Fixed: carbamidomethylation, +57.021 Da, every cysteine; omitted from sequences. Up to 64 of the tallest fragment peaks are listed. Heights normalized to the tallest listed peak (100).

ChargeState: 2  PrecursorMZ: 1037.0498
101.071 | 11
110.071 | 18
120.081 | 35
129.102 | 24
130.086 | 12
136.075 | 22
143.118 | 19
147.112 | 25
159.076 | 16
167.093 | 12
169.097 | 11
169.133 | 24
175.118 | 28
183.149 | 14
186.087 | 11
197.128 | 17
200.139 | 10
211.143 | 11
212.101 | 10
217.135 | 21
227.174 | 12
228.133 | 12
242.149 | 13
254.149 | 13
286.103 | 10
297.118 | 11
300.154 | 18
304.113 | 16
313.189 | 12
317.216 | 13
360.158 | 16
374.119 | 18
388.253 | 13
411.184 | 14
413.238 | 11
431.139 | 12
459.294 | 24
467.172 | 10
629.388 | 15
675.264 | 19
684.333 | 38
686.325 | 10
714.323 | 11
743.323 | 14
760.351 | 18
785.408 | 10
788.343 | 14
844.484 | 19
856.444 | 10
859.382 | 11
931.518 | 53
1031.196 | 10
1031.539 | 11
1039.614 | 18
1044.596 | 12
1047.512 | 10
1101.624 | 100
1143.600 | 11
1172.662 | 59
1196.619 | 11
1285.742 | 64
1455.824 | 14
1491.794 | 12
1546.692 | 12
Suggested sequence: LMDEEGILAGISSGAAVAAAVK (confident)
PTMs: none
Matched intensity: 51%
Peak annotations:
101.071 | 11 <?>
110.071 | 18 <?>
120.081 | 35 <?>
129.102 | 24 <y1-H2O>
130.086 | 12 <y1-NH3>
136.075 | 22 <?>
143.118 | 19 <?>
147.112 | 25 <y1>
159.076 | 16 <?>
167.093 | 12 <?>
169.097 | 11 <?>
169.133 | 24 <?>
175.118 | 28 <?>
183.149 | 14 <?>
186.087 | 11 <?>
197.128 | 17 <?>
200.139 | 10 <?>
211.143 | 11 <?>
212.101 | 10 <?>
217.135 | 21 <a2>
227.174 | 12 <int IL>
228.133 | 12 <?>
242.149 | 13 <int LAG>
254.149 | 13 <?>
286.103 | 10 <?>
297.118 | 11 <?>
300.154 | 18 <int EGI>
304.113 | 16 <?>
313.189 | 12 <?>
317.216 | 13 <y3>
360.158 | 16 <b3>
374.119 | 18 <int DEE>
388.253 | 13 <y4>
411.184 | 14 <?>
413.238 | 11 <int EGIL>
431.139 | 12 <int DEEG>
459.294 | 24 <y5>
467.172 | 10 <?>
629.388 | 15 <y7>
675.264 | 19 <b6>
684.333 | 38 <?>
686.325 | 10 <?>
714.323 | 11 <?>
743.323 | 14 <?>
760.351 | 18 <a7>
785.408 | 10 <?>
788.343 | 14 <b7>
844.484 | 19 <y10>
856.444 | 10 <?>
859.382 | 11 <?>
931.518 | 53 <y11>
1031.196 | 10 <?>
1031.539 | 11 <?>
1039.614 | 18 <?>
1044.596 | 12 <y12>
1047.512 | 10 <?>
1101.624 | 100 <y13>
1143.600 | 11 <?>
1172.662 | 59 <y14>
1196.619 | 11 <?>
1285.742 | 64 <y15>
1455.824 | 14 <?>
1491.794 | 12 <?>
1546.692 | 12 <?>

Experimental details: The proteins were cleaved with trypsin. Acquisition: HCD on Q Exactive HF.